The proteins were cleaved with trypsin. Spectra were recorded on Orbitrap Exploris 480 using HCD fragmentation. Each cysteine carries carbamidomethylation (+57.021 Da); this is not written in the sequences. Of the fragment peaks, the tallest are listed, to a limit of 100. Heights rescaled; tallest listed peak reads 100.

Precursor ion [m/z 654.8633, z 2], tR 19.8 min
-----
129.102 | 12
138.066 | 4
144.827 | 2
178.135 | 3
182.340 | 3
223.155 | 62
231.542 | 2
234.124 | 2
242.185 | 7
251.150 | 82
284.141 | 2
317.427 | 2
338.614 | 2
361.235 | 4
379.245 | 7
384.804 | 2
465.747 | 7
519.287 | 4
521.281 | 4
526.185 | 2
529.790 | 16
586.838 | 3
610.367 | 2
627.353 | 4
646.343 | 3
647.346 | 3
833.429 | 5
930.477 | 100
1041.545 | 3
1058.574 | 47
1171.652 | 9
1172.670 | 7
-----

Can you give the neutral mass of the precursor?
Using (m/z − 1.00728) × 2, the mass is 1307.712 Da.

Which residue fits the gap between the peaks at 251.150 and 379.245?
The gap amounts to 128.095; the matching residue is lysine (K) at residue mass 128.095.

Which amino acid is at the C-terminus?
R = arginine.

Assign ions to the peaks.
y(5) (519.287) | y(6) (647.346) | y(7) (833.429) | y(8) (930.477) | y(8)^2+ (465.747) | y(9) (1058.574) | y(9)^2+ (529.790) | y(10) (1171.652) | b(2) (251.150) | b(3) (379.245) | y(9)-17 (1041.545) | y(9)-17^2+ (521.281) | b(3)-18 (361.235) | a(2) (223.155) | precursor-17^2+ (646.343) | int LK (242.185) | int PW (284.141)

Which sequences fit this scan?
1) HLKPWQSVGTR - 0.99